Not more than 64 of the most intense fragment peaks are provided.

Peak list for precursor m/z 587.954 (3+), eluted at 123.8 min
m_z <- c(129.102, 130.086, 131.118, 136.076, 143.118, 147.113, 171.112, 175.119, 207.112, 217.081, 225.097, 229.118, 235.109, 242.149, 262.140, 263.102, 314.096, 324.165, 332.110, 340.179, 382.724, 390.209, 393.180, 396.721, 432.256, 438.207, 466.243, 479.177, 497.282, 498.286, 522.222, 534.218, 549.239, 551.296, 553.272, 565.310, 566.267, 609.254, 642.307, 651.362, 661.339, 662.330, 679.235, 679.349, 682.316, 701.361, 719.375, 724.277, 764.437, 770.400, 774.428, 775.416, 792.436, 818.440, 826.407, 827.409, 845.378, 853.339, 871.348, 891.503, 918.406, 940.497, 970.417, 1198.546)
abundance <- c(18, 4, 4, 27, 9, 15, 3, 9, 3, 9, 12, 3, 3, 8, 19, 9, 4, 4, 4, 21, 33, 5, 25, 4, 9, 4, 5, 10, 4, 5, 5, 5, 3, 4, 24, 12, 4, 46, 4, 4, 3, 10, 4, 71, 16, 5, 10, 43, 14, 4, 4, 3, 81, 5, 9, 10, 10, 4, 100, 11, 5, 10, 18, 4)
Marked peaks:
| m/z | ion |
|---|---|
| 147.113 | y1 |
| 262.140 | y2 |
| 393.180 | y3 |
| 522.222 | y4 |
| 609.254 | y5 |
| 724.277 | y6 |
| 871.348 | y7 |
| 970.417 | y8 |
| 242.149 | b2 |
| 466.243 | b4 |
| 565.310 | b5 |
| 679.349 | b6 |
| 340.179 | b6++ |
| 792.436 | b7 |
| 396.721 | b7++ |
| 891.503 | b8 |
| 129.102 | y1-H2O |
| 130.086 | y1-NH3 |
| 853.339 | y7-H2O |
| 661.339 | b6-H2O |
| 662.330 | b6-NH3 |
| 774.428 | b7-H2O |
| 775.416 | b7-NH3 |
| 764.437 | a7 |
| 217.081 | internal-SE |
| 225.097 | internal-SH |
| 235.109 | internal-FD-CO |
| 263.102 | internal-FD |
| 314.096 | internal-DSE-H2O |
| 324.165 | internal-SHV |
| 332.110 | internal-DSE |
| 438.207 | internal-SHVN |
| 479.177 | internal-FDSE |
Possible identities: {"LQSHVNIVFDSEMDK": 0.99}
PTMs: none | Molecular formula: C76H120N20O26S | Calculated mass: 1760.8403 Da | Intensity explained: 70% | Cleavages seen: 12 of 14 | Taxon: Homo sapiens

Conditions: Source species: Homo sapiens. The digest was prepared with trypsin. Precursors were fragmented using HCD.